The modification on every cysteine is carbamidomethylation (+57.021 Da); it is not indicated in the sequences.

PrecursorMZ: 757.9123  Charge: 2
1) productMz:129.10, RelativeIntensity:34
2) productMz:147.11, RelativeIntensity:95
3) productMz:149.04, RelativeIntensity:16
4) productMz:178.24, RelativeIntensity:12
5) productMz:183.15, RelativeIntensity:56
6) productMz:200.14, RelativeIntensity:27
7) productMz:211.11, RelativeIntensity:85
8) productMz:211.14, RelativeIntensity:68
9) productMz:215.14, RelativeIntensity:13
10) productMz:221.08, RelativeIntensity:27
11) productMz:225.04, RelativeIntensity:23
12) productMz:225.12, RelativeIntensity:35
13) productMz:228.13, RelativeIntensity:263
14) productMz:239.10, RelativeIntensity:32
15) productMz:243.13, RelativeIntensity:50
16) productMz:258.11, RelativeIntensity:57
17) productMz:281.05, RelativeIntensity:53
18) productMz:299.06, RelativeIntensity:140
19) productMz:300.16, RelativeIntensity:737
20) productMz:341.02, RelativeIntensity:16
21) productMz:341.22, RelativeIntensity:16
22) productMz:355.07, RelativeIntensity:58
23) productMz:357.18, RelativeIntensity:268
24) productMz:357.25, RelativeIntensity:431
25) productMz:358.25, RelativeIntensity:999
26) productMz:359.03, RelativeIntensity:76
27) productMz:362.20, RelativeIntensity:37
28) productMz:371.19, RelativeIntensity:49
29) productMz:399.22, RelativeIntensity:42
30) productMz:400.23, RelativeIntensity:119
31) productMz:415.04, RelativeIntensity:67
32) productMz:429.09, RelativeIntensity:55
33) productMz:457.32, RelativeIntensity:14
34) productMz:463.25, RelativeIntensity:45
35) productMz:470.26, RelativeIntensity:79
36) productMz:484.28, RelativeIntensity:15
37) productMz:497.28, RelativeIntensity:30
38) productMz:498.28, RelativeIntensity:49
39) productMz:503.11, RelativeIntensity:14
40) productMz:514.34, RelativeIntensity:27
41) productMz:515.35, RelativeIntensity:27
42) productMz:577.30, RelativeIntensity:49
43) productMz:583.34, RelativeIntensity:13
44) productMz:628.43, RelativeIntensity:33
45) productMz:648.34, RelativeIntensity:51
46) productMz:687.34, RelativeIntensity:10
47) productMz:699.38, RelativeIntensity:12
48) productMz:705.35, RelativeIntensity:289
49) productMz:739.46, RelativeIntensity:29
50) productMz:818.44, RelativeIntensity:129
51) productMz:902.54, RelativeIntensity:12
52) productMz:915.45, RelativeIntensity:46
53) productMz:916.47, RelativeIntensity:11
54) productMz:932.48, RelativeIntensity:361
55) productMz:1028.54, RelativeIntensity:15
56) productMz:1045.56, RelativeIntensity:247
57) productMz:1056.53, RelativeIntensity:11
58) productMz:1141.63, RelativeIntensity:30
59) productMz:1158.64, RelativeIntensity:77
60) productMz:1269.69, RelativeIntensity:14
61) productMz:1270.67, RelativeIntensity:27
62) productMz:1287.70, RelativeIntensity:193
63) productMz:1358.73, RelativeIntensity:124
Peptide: VQELINLGANTNTK
Posterior probability: 99%
PTMs: none
Theoretical neutral mass: 1513.8100 Da
Error: +0.0 ppm
Cleavages seen: 11 of 13
Taxon: Trichoplusia ni
Order not fixed by the main ion series: V1-Q2, N12-T13
Assignments: y1 (147.11), y3 (362.20), y4 (463.25), y5 (577.30), y6 (648.34), y7 (705.35), y8 (818.44), y9 (932.48), y10 (1045.56), y11 (1158.64), y12 (1287.70), b2 (228.13), b3 (357.18), b4 (470.26), b5 (583.34), y1-H2O (129.10), y7-H2O (687.34), y9-NH3 (915.45), y10-NH3 (1028.54), y11-NH3 (1141.63), y12-H2O (1269.69), y12-NH3 (1270.67), y13-H2O++ (699.38), b2-NH3 (211.11), a2 (200.14), EL-CO internal (215.14), EL-H2O internal (225.12), EL internal (243.13), QE internal (258.11), LIN internal (341.22), QEL internal (371.19), QELI internal (484.28)

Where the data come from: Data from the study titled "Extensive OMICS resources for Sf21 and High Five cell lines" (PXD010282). Organisms in this study: Spodoptera frugiperda and Trichoplusia ni. Conditions of this sample: strain: High Five; material: cells; extract: tryptic peptides, high pH reversed-phase prefractionated; method: MaxQuant Andromeda peak list, HCD FTMS. Digestion of the proteins employed trypsin. The software merged each recognised isotope cluster into one peak at charge 1.